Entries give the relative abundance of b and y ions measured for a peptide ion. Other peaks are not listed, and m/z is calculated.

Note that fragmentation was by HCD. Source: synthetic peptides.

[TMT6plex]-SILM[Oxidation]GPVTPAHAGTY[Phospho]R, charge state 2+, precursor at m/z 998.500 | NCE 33
175.119/29.0[y_1]  317.202/63.0[b_1]
418.149/8.0[y_2]  430.286/100.0[b_2]
519.196/6.0[y_3]  543.370/86.0[b_3]
576.218/34.0[y_4]  647.255/34.0[y_5]
690.406/38.0[b_4]  747.427/23.0[b_5]
784.314/24.0[y_6]  840.402/7.0[y_15^2]
855.351/8.0[y_7]  943.548/22.0[b_7]
952.404/89.0[y_8]  1044.596/33.0[b_8]
1053.451/26.0[y_9]  1152.520/7.0[y_10]
1212.686/7.0[b_10]  1249.573/29.0[y_11]
1306.594/46.0[y_12]  1349.745/7.0[b_11]
1453.629/7.0[y_13]  1566.714/11.0[y_14]

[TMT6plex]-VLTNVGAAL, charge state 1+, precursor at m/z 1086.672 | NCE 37
203.139/2.0[y_2]  329.239/100.0[b_1]
442.323/63.0[b_2]  543.370/48.0[b_3]
657.413/77.0[b_4]  756.482/20.0[b_5]
813.503/29.0[b_6]  884.540/14.0[b_7]
955.577/4.0[b_8]

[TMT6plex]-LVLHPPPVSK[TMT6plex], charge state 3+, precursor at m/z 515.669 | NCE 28
330.218/7.0[y_4^2]  343.254/1.0[b_1]
346.736/20.0[b_4^2]  378.744/31.0[y_5^2]
395.263/7.0[b_5^2]  427.271/100.0[y_6^2]
442.323/4.0[b_2]  443.789/1.0[b_6^2]
463.308/4.0[y_2]  555.407/18.0[b_3]
562.376/2.0[y_3]  659.429/14.0[y_4]
692.466/39.0[b_4]  756.482/12.0[y_5]
853.534/2.0[y_6]

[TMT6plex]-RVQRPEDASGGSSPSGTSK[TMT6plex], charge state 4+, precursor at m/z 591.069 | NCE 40
370.879/9.0[b_7^3]  376.276/51.0[y_1]
385.253/4.0[b_4^2]  386.271/7.0[b_1]
403.234/13.0[y_6^2]  423.568/4.0[b_9^3]
442.576/4.0[b_10^3]  461.583/17.0[b_11^3]
463.308/100.0[y_2]  490.593/9.0[b_12^3]
498.301/14.0[b_6^2]  547.288/35.0[y_10^2]
555.815/73.0[b_7^2]  564.355/27.0[y_3]
590.804/4.0[y_11^2]  621.377/61.0[y_4]
634.849/6.0[b_9^2]  663.360/13.0[b_10^2]
691.871/40.0[b_11^2]  708.409/74.0[y_5]
735.387/31.0[b_12^2]  778.903/31.0[b_13^2]
805.462/14.0[y_6]  899.456/7.0[b_16^2]

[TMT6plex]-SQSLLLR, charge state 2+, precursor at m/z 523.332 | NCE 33
175.119/92.0[y_1]  288.203/6.0[y_2]
317.202/11.0[b_1]  401.287/4.0[y_3]
445.261/9.0[b_2]  532.293/30.0[b_3]
601.403/9.0[y_5]  645.377/73.0[b_4]
729.462/13.0[y_6]  758.461/100.0[b_5]
871.545/42.0[b_6]

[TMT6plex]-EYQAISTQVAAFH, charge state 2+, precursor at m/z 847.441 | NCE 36
156.077/100.0[y_1]  303.145/28.0[y_2]
359.213/12.0[b_1]  374.182/9.0[y_3]
445.219/7.0[y_4]  487.259/1.0[y_9^2]
522.276/8.0[b_2]  544.288/2.0[y_5]
650.335/18.0[b_3]  721.372/36.0[b_4]
834.456/24.0[b_5]  921.488/8.0[b_6]
1022.536/4.0[b_7]  1150.594/7.0[b_8]
1249.663/3.0[b_9]  1320.700/3.0[b_10]
1391.737/2.0[b_11]

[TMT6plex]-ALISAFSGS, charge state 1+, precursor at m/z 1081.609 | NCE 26
301.207/16.0[b_1]  397.172/1.0[y_4]
414.291/48.0[b_2]  527.375/85.0[b_3]
555.241/2.0[y_6]  614.407/56.0[b_4]
668.325/2.0[y_7]  685.445/86.0[b_5]
781.409/3.0[y_8]  832.513/100.0[b_6]
919.545/65.0[b_7]  976.567/37.0[b_8]

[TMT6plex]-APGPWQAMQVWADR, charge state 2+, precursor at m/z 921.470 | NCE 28
175.119/33.0[y_1]  290.146/2.0[y_2]
301.207/82.0[b_1]  361.183/5.0[y_3]
398.260/3.0[b_2]  455.282/6.0[b_3]
547.262/7.0[y_4]  646.331/4.0[y_5]
694.332/9.0[y_11^2]  738.414/4.0[b_5]
771.370/100.0[y_13^2]  774.389/5.0[y_6]
866.472/7.0[b_6]  905.430/6.0[y_7]
937.509/3.0[b_7]  976.467/13.0[y_8]
1104.526/6.0[y_9]  1196.608/4.0[b_9]
1295.677/9.0[b_10]  1444.679/6.0[y_12]
1541.732/54.0[y_13]  1667.820/7.0[b_13]

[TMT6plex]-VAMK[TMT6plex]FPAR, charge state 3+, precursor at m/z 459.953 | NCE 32
175.119/81.0[y_1]  246.156/2.0[y_2]
329.239/12.0[b_1]  343.209/8.0[y_3]
400.276/10.0[b_2]  424.271/2.0[y_5^2]
444.791/66.0[b_4^2]  489.791/4.0[y_6^2]
490.277/6.0[y_4]  518.325/100.0[b_5^2]
525.310/35.0[y_7^2]  531.316/5.0[b_3]
566.851/9.0[b_6^2]  602.370/72.0[b_7^2]
1049.613/7.0[y_7]

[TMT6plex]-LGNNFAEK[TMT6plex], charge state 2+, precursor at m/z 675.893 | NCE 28
343.254/86.0[b_1]  376.276/100.0[y_1]
400.276/26.0[b_2]  505.318/33.0[y_2]
514.319/25.0[b_3]  576.355/50.0[y_3]
628.362/36.0[b_4]  723.424/27.0[y_4]
775.430/32.0[b_5]  837.467/23.0[y_5]
846.467/29.0[b_6]  951.510/18.0[y_6]
975.510/58.0[b_7]  1008.531/73.0[y_7]

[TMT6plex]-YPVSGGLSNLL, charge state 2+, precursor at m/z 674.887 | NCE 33
132.102/3.0[y_1]  245.186/18.0[y_2]
393.234/25.0[b_1]  446.261/1.0[y_4]
490.286/2.0[b_2]  589.355/37.0[b_3]
676.387/21.0[b_4]  733.408/11.0[b_5]
790.430/100.0[b_6]  903.514/37.0[b_7]
990.546/17.0[b_8]  1104.589/43.0[b_9]
1217.673/2.0[b_10]

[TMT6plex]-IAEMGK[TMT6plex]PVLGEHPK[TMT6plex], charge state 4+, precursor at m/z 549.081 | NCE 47
237.168/13.0[y_2^2]  305.697/3.0[y_3^2]
343.254/17.0[b_1]  376.276/48.0[y_1]
414.291/12.0[b_2]  473.328/100.0[y_2]
543.334/20.0[b_3]  593.357/3.0[b_7^2]
610.387/2.0[y_3]  642.891/14.0[b_8^2]
674.374/4.0[b_4]  699.433/4.0[b_9^2]
727.944/5.0[b_10^2]  731.396/4.0[b_5]
792.465/2.0[b_11^2]  796.451/1.0[y_5]

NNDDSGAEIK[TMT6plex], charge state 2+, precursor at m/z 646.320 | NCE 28
229.093/34.0[b_2]  344.120/14.0[b_3]
376.276/100.0[y_1]  459.147/23.0[b_4]
489.360/77.0[y_2]  546.179/18.0[b_5]
618.402/88.0[y_3]  674.238/21.0[b_7]
689.440/28.0[y_4]  746.461/63.0[y_5]
833.493/35.0[y_6]  948.520/34.0[y_7]
1063.547/29.0[y_8]